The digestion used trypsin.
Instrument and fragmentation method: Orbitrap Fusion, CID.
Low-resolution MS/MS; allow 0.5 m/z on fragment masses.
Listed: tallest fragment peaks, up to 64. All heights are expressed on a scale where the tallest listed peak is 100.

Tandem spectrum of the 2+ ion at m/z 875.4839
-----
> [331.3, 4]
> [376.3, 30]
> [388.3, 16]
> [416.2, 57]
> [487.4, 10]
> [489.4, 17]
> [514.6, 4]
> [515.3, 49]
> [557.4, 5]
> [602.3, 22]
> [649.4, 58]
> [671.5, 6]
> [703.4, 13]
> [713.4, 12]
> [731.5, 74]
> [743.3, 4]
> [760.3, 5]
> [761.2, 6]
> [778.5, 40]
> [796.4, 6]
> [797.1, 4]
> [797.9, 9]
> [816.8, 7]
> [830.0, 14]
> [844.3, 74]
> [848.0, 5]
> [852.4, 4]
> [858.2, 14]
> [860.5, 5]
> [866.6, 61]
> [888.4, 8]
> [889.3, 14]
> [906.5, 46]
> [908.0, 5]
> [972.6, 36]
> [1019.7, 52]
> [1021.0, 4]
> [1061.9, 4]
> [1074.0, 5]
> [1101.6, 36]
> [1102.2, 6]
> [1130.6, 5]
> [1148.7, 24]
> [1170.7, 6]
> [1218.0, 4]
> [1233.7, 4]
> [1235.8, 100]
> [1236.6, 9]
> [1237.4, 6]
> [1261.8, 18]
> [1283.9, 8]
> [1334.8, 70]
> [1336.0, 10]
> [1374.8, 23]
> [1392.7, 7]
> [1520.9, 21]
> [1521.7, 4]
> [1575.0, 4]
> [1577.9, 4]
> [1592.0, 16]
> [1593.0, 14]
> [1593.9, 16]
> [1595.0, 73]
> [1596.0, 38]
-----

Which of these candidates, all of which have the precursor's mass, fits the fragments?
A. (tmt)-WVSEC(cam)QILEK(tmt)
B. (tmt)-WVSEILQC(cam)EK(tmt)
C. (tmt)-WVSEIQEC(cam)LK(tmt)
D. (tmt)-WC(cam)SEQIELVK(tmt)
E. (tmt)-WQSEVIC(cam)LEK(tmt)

(tmt)-WVSEIQEC(cam)LK(tmt) (C). Matched ions (b and y): 10 for A, 12 for B, 18 for C, 4 for D and 7 for E.

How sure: very strong
Ions assigned: 376.3 y1 | 388.3 a1 | 416.2 b1 | 487.4 a2 | 489.4 y2 | 515.3 b2 | 602.3 b3 | 649.4 y3 | 703.4 a4 | 713.4 b4-H2O | 731.5 b4 | 778.5 y4 | 866.6 p-H2O^2 | 906.5 y5 | 972.6 b6 | 1019.7 y6 | 1101.6 b7 | 1130.6 y7-H2O | 1148.7 y7 | 1233.7 a8 | 1235.8 y8 | 1261.8 b8 | 1334.8 y9 | 1336.0 y9 iso1 | 1374.8 b9